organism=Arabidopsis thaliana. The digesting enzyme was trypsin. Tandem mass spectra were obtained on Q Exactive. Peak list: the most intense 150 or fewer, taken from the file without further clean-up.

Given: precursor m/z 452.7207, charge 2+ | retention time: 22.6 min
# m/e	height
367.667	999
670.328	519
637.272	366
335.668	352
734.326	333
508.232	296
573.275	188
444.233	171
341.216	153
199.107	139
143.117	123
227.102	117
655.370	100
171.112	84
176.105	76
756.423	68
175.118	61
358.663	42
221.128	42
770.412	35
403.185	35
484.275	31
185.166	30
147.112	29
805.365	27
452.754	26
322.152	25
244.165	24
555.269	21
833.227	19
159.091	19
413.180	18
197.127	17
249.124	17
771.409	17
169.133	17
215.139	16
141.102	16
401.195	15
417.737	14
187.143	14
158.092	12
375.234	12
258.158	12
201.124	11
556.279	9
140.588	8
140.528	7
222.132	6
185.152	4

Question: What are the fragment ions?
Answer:
143.117,a2
158.092,y1-NH3
159.091,imm(W)
171.112,b2
175.118,y1
199.107,internal-PE-CO
227.102,internal-PE
322.152,y2
335.668,y5-CH4SO^2
358.663,y5-H2O^2
367.667,y5^2
403.185,y6^2
413.180,internal-PEW
444.233,y3-CH4SO
508.232,y3
573.275,y4-CH4SO
637.272,y4
670.328,y5-CH4SO
734.326,y5
805.365,y6

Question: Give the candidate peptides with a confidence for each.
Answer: VAPEWM(ox)R
Match probability: 0.99
Other possibilities: none found

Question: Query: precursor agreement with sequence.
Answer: Theory gives m/z 452.7209; the error is then -0.5 ppm.

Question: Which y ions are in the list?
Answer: y1, y2, y3, y4, y5 and y6.

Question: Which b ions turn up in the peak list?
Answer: b2.

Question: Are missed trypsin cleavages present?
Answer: Missed sites: 0.